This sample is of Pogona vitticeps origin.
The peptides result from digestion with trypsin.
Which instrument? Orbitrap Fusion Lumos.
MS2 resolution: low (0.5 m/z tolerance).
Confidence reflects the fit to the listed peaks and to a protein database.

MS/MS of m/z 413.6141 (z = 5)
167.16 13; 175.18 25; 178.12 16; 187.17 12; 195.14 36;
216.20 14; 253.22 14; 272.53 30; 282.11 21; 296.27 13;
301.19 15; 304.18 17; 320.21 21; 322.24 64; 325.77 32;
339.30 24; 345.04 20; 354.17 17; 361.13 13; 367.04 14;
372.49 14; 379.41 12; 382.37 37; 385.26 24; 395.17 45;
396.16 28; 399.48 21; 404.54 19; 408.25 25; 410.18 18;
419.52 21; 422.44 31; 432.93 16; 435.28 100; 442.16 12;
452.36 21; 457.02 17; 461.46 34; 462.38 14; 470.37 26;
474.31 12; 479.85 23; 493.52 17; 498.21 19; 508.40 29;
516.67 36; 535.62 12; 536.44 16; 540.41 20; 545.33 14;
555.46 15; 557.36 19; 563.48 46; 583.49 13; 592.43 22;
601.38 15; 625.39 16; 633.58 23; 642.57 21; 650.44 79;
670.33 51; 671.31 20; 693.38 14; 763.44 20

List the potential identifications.
GHKGYYHDGQGTLSKIFR [very high]

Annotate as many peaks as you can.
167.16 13 [a2]; 175.18 25 [y1]; 178.12 16 [none]; 187.17 12 [none]; 195.14 36 [b2];
216.20 14 [none]; 253.22 14 [none]; 272.53 30 [none]; 282.11 21 [none]; 296.27 13 [none];
301.19 15 [none]; 304.18 17 [y2-H2O]; 320.21 21 [none]; 322.24 64 [y2]; 325.77 32 [y5++];
339.30 24 [none]; 345.04 20 [none]; 354.17 17 [none]; 361.13 13 [none]; 367.04 14 [none];
372.49 14 [none]; 379.41 12 [none]; 382.37 37 [none]; 385.26 24 [none]; 395.17 45 [none];
396.16 28 [none]; 399.48 21 [none]; 404.54 19 [none]; 408.25 25 [none]; 410.18 18 [none];
419.52 21 [none]; 422.44 31 [b7++]; 432.93 16 [none]; 435.28 100 [y3]; 442.16 12 [none];
452.36 21 [none]; 457.02 17 [none]; 461.46 34 [y8++]; 462.38 14 [none]; 470.37 26 [none];
474.31 12 [none]; 479.85 23 [b8++]; 493.52 17 [none]; 498.21 19 [none]; 508.40 29 [b9++];
516.67 36 [none]; 535.62 12 [none]; 536.44 16 [none]; 540.41 20 [none]; 545.33 14 [none];
555.46 15 [none]; 557.36 19 [none]; 563.48 46 [y4]; 583.49 13 [none]; 592.43 22 [none];
601.38 15 [none]; 625.39 16 [none]; 633.58 23 [none]; 642.57 21 [none]; 650.44 79 [y5];
670.33 51 [none]; 671.31 20 [none]; 693.38 14 [none]; 763.44 20 [y6]